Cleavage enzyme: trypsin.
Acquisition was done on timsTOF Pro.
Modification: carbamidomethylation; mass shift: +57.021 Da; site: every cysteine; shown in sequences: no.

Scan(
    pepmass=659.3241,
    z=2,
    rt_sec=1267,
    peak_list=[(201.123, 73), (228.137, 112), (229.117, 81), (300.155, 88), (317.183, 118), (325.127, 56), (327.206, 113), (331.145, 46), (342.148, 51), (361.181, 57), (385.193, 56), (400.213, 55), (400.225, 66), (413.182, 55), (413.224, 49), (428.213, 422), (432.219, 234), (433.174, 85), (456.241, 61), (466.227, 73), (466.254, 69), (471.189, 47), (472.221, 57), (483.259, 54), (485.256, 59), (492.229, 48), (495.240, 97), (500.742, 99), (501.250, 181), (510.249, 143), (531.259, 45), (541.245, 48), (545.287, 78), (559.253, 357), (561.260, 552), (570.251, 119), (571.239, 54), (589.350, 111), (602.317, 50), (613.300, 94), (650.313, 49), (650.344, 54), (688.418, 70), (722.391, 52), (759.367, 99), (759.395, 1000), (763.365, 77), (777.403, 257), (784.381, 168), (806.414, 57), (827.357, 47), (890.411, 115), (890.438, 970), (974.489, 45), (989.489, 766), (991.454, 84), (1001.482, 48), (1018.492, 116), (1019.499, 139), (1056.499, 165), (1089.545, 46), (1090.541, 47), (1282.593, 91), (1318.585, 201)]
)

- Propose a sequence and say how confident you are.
  DLAQMVVEAADR, probability 0.99

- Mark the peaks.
  201.123: a2, 229.117: b2, 300.155: b3, 331.145: int. AQM, 361.181: y3, 428.213: b4, 432.219: y4, 500.742: y9-H2O²⁺, 531.259: a5, 541.245: b5-H2O, 559.253: b5, 561.260: y5, 650.313: p-H2O²⁺, 759.395: y7, 890.438: y8, 1001.482: y9-NH3, 1018.492: y9, 1019.499: y9 iso1, 1089.545: y10, 1090.541: y10 iso1

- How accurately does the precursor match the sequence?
  The m/z should be 659.3270 in theory, so the error is -4.4 ppm.

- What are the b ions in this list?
  b2, b3, b4 and b5.

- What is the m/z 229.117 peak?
  Ion b2 is the peak at m/z 229.117: the first 2 residues (DL), charge 1+.

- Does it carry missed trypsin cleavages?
  No, none.